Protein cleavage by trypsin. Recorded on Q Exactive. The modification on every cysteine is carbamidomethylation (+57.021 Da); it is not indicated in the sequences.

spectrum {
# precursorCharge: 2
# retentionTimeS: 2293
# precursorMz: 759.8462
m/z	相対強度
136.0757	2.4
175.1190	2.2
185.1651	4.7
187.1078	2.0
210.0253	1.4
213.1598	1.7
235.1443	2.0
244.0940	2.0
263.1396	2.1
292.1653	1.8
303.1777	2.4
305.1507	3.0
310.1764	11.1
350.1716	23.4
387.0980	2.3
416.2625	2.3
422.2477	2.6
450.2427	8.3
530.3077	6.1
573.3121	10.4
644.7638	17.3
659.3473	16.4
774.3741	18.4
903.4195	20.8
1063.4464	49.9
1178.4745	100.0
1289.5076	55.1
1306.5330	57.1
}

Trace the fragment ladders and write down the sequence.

The precursor at m/z 759.8462, charge 2+, has a neutral mass of 1517.678 Da.

y-ion ladder, read starting at the C-terminus, from H2O plus a proton (19.018):
y1 175.1190: +156.1012 = R
y2 303.1777: +128.0587 = Q
y3 416.2625: +113.0848 = L/I
y4 530.3077: +114.0452 = N
y5 659.3473: +129.0396 = E
y6 774.3741: +115.0268 = D
y7 903.4195: +129.0454 = E
y8 1063.4464: +160.0269 = C(+57.02)
y9 1178.4745: +115.0281 = D
y10 1306.5330: +128.0585 = Q
MH+ exceeds the last y ion by 212.15, corresponding to a gap (could be L/I + V, in either order)

Reading, N- to C-terminus: <212.15>QDCEDENLQR (unresolved stretches are given as masses). Mass does not tell L from I, so L stands for either.

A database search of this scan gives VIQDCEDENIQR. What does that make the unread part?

Gap 212.15 -> VI (212.152)
Whole peptide: calculated 1517.678 Da, measured 1517.678.

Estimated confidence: high, 99%
Annotation: 175.1190 (y1) | 303.1777 (y2) | 416.2625 (y3) | 530.3077 (y4) | 659.3473 (y5) | 774.3741 (y6) | 903.4195 (y7) | 1063.4464 (y8) | 1178.4745 (y9) | 1306.5330 (y10) | 213.1598 (b2) | 1289.5076 (y10-NH3) | 644.7638 (y10-H2O 2+) | 185.1651 (a2) | 244.0940 (int. QD)